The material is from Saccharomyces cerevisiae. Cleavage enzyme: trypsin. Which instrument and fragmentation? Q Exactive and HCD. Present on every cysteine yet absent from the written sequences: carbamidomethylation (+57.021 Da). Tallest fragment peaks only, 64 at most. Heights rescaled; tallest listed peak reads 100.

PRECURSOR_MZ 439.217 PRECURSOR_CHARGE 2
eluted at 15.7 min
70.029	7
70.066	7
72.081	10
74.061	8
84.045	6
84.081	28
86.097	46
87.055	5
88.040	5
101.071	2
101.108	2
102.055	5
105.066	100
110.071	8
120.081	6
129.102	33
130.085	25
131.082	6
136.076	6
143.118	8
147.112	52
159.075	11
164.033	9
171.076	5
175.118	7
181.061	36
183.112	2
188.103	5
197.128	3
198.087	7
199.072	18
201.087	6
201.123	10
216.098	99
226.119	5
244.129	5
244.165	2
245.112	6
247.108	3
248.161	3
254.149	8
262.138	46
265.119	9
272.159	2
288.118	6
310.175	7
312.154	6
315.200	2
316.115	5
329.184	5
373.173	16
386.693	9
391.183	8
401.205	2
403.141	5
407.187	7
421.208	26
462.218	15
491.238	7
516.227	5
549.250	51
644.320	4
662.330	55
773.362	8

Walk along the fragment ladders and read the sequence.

Precursor: m/z 439.217; charge: 2+; neutral mass: 876.419 Da.

The y series is read from the C-terminus and starts from water plus a proton (19.018):
y1 147.112: +128.094 = K
y2 262.138: +115.026 = D
y3 391.183: +129.045 = E
y4 462.218: +71.035 = A
y5 549.250: +87.032 = S
y6 662.330: +113.080 = L/I
Last y ion to whole peptide (MH+): 215.10 = perhaps N + T, or Q + S (order unknown)

b series read N-terminus first; origin at a proton (1.007):
b2 216.098: +215.091 = perhaps N + T, or Q + S (order unknown)
b3 329.184: +113.086 = L/I

Together the steps give [215.091 Da]LSAEDK, with each open stretch written as its mass. Read L as L or I.

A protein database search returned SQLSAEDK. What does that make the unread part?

SQ weighs 215.091, for the gap of 215.091.
Whole peptide: calculated 876.419 Da, measured 876.419.

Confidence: high, 99%
Peak assignments: 147.11: y1 | 262.14: y2 | 391.18: y3 | 462.22: y4 | 549.25: y5 | 662.33: y6 | 216.10: b2 | 329.18: b3 | 129.10: y1-H2O | 130.09: y1-NH3 | 244.13: y2-H2O | 245.11: y2-NH3 | 373.17: y3-H2O | 644.32: y6-H2O | 773.36: y7-NH3 | 386.69: y7-H2O²⁺ | 198.09: b2-H2O | 199.07: b2-NH3 | 312.15: b3-NH3 | 188.10: a2 | 131.08: SA-CO internal | 159.08: SA internal | 183.11: LS-H2O internal | 201.09: AE internal | 201.12: LS internal | 254.15: LSA-H2O internal | 272.16: LSA internal | 288.12: SAE internal | 316.12: AED internal | 401.21: LSAE internal | 84.05: imm(E-H2O) | 84.08: imm(K-NH3) | 86.10: imm(L/I) | 88.04: imm(D) | 101.07: imm(Q) | 101.11: imm(K) | 102.06: imm(E)